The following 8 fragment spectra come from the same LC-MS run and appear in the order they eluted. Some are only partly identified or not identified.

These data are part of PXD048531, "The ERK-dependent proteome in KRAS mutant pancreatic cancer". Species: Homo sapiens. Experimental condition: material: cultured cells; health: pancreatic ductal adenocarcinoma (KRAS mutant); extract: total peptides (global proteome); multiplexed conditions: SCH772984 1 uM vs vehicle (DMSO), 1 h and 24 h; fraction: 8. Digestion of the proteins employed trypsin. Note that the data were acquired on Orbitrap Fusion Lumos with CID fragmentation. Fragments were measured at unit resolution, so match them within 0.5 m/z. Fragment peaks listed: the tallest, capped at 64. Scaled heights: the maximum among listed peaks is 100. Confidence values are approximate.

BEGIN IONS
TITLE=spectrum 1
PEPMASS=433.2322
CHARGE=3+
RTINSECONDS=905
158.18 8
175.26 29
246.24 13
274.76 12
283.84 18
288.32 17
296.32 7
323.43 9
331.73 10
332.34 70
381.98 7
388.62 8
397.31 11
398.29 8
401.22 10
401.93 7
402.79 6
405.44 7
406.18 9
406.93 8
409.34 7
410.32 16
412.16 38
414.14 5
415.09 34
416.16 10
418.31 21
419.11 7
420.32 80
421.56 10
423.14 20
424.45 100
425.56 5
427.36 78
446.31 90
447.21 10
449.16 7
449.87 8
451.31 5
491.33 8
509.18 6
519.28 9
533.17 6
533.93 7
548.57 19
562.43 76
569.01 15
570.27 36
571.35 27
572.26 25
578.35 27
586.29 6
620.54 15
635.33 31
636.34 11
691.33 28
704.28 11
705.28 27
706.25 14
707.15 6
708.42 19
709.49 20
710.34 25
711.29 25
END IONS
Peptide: (tmtpro)-RSDSFPER (80%)
Marked peaks:
158.18 → y1-NH3
175.26 → y1
274.76 → y4++ or b2++
332.34 → b3++
401.22 → y3
427.36 → parent-H2O+++
548.57 → b2 or y4
562.43 → b7++
635.33 → y5 or a3

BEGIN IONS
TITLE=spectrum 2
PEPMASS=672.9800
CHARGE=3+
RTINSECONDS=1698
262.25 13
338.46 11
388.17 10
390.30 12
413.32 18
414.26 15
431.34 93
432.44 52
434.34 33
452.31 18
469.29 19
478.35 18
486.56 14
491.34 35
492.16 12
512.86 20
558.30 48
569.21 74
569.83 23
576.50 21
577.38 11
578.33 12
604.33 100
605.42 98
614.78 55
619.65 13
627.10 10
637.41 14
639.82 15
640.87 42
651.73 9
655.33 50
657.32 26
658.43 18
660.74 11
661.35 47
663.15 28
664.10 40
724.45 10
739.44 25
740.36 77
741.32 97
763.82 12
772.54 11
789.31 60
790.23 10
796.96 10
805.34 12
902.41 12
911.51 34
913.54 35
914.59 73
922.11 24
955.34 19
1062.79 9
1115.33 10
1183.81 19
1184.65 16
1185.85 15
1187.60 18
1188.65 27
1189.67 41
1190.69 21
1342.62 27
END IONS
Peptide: (tmtpro)-M(ox)TGESEC(cam)LNPSTQSR (90%)
Modifications: a TMTpro tag on the N-terminus, oxidation on M1 and carbamidomethylation on C7; Residues the ladder does not order: T2-E4, S5-E6
Marked peaks:
262.25 → y2
338.46 → y6++
390.30 → y3
452.31 → b1
491.34 → y4
492.16 → y4 isotope
558.30 → b7++
578.33 → y5
614.78 → b8++
639.82 → y11++
657.32 → y6-H2O
739.44 → b4
763.82 → b11++
789.31 → y7
790.23 → y7 isotope
902.41 → y8
922.11 → b14++
955.34 → b6
1115.33 → b7
1342.62 → b9

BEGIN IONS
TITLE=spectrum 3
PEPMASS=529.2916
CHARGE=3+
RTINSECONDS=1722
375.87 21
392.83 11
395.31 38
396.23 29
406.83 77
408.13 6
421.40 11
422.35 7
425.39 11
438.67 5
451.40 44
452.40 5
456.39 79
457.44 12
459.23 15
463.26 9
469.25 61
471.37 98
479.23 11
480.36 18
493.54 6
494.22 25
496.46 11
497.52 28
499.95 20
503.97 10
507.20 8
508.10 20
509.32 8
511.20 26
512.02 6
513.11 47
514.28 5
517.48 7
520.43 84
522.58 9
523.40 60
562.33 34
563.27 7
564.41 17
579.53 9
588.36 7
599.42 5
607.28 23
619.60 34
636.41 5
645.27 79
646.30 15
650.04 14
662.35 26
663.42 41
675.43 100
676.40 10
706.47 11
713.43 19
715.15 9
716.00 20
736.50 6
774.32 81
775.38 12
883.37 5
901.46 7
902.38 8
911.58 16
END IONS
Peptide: (tmtpro)-SAVLHEGEGNIR (99%)
Modifications: a TMTpro tag on the N-terminus; Residues the ladder does not order: S1-A2, G9-N10
Marked peaks:
406.83 → b5++
456.39 → y8++
459.23 → y4
463.26 → b2
471.37 → b6++
499.95 → b7++
513.11 → y9++
523.40 → parent-H2O+++
562.33 → b3 or y10++
564.41 → b8++
588.36 → y5
645.27 → y6
646.30 → y6 isotope
650.04 → b10++
675.43 → b4
676.40 → b4 isotope
706.47 → b11++
774.32 → y7
775.38 → y7 isotope
911.58 → y8

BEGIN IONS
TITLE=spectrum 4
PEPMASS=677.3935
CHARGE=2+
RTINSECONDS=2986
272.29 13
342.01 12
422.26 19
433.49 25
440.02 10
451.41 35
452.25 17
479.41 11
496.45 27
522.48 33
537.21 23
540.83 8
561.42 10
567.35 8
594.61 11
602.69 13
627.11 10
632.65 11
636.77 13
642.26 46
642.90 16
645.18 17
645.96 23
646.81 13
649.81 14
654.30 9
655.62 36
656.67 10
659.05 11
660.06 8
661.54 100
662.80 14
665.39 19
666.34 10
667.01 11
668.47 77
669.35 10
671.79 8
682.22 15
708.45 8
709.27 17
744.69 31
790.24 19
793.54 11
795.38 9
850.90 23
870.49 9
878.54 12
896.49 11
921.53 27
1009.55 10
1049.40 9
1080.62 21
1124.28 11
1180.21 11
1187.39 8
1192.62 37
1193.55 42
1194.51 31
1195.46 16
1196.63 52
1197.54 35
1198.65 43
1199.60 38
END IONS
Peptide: (tmtpro)-QQFSTLAVR (90%)
Modifications: a TMTpro tag on the N-terminus; Residues the ladder does not order: V8-R9
Marked peaks:
433.49 → b1
540.83 → b7++
561.42 → b2
668.47 → parent-H2O++
708.45 → b3
793.54 → y7
795.38 → b4
878.54 → b5-H2O
896.49 → b5
921.53 → y8
1009.55 → b6
1080.62 → b7

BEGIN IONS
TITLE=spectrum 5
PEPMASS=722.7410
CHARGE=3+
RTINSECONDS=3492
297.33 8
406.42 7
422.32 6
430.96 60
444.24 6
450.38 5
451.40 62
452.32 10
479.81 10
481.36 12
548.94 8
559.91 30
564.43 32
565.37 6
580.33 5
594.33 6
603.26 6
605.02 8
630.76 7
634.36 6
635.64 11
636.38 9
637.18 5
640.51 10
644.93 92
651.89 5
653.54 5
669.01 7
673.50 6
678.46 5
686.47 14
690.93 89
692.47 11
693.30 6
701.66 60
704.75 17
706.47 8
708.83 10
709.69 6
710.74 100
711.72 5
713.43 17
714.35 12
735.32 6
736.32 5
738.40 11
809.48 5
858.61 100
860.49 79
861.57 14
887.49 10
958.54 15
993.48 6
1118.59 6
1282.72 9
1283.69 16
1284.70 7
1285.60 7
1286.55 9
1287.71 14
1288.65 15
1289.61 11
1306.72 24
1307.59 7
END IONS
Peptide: (tmtpro)-TPSTPVAC(cam)STPAQLK(tmtpro) (99%)
Modifications: a TMTpro tag on the N-terminus, carbamidomethylation on C8 and a TMTpro tag on K15; Residues the ladder does not order: P2-V6, P11-A12
Marked peaks:
406.42 → b1
430.96 → y5++
451.40 → y1
452.32 → y1 isotope
479.81 → b7++
481.36 → y6++
559.91 → b8++
564.43 → y2
565.37 → y2 isotope
594.33 → b9-H2O++
603.26 → b9++
605.02 → y8++
640.51 → y9++
644.93 → b10-H2O++
692.47 → y3
693.30 → y3 isotope
858.61 → b14++
860.49 → y5
861.57 → y5 isotope
887.49 → b6
958.54 → b7
1118.59 → b8
1288.65 → b10-H2O
1289.61 → b10-H2O isotope
1306.72 → b10
1307.59 → b10 isotope

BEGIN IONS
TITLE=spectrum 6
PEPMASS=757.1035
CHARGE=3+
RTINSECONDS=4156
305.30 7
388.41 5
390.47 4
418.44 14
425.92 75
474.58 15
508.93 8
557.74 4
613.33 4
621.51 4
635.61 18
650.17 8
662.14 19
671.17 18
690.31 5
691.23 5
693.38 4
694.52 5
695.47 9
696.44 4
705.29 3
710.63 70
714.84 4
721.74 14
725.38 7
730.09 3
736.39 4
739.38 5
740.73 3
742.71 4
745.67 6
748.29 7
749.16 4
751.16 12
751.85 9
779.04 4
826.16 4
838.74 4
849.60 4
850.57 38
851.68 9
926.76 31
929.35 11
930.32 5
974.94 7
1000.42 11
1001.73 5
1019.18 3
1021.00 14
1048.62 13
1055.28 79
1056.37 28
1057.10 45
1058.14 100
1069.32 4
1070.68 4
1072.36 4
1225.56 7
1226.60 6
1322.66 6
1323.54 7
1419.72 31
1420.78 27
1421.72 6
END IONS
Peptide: (tmtpro)-LK(tmtpro)PPPQASFTSNAFR (99%)
Modifications: a TMTpro tag on the N-terminus and a TMTpro tag on K2; Residues the ladder does not order: P5-Q6, S8-F9, S11-R15
Marked peaks:
418.44 → b1
425.92 → b2++
474.58 → b3++
613.33 → y11++
635.61 → b6++
662.14 → y12++ or b7-H2O++
671.17 → b7++
695.47 → y6
696.44 → y6 isotope
710.63 → y13++
751.16 → parent-H2O+++
838.74 → b10++
850.57 → b2
851.68 → b2 isotope
926.76 → y14++
929.35 → y8
930.32 → y8 isotope
1000.42 → y9
1225.56 → y11
1226.60 → y11 isotope
1322.66 → y12
1419.72 → y13
1420.78 → y13 isotope

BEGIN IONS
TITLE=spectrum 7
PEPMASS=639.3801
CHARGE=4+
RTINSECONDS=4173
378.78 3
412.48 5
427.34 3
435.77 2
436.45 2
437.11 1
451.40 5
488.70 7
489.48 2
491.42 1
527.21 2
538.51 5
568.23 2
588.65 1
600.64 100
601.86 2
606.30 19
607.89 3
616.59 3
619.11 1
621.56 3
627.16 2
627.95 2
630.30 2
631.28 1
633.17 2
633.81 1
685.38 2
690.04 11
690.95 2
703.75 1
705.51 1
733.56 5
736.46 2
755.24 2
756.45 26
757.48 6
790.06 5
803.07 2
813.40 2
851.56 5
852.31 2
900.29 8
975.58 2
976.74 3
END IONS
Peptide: (tmtpro)-EGPPAPPPVK(tmtpro)PPPSPVNIR (90%)
Modifications: a TMTpro tag on the N-terminus and a TMTpro tag on K10; Residues the ladder does not order: E1-A5, P8-K10, P11-R19
Marked peaks:
488.70 → y9++
600.64 → y14+++
756.45 → b5
757.48 → b5 isotope
790.06 → b10++
803.07 → y12++
851.56 → y13++
900.29 → y14++
976.74 → y9

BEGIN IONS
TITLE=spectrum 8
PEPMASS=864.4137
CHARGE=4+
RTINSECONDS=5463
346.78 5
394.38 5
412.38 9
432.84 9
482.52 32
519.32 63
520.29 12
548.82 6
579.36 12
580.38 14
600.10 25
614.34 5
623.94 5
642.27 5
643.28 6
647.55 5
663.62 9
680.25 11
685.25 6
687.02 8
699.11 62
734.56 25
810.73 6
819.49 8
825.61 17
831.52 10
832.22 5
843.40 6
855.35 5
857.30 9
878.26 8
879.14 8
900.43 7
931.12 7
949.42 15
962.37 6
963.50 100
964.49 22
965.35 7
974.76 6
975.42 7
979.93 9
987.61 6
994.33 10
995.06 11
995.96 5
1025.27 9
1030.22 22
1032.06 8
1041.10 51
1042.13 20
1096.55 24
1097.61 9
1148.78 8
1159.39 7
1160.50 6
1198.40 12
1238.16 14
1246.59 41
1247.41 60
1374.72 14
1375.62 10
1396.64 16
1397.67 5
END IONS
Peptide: (tmtpro)-GC(cam)GLGDVPVSQPC(cam)GEGIAPTPEDPLQPSC(cam)R (90%)
Modifications: a TMTpro tag on the N-terminus, carbamidomethylation on C2, carbamidomethylation on C13 and carbamidomethylation on C29; Residues the ladder does not order: G1-G3, L4-D6, P8-V9, S10-Q11, P12-E15, G16-I17, P19-T20, P21-D23, P24-Q26, P27-R30
Marked peaks:
432.84 → b6++
482.52 → b7++
519.32 → y4
520.29 → y4 isotope
579.36 → b3
580.38 → b9++
600.10 → y10++
699.11 → y12++
734.56 → y13++
819.49 → y15++
857.30 → y7
900.43 → b15-H2O++
963.50 → b7
964.49 → b7 isotope
994.33 → b17++
1030.22 → b18++
1032.06 → y19-H2O++
1041.10 → y19++
1148.78 → y21++
1198.40 → y22++ or y10
1246.59 → b10 or y23++
1374.72 → b11
1375.62 → b11 isotope
1396.64 → y12
1397.67 → y12 isotope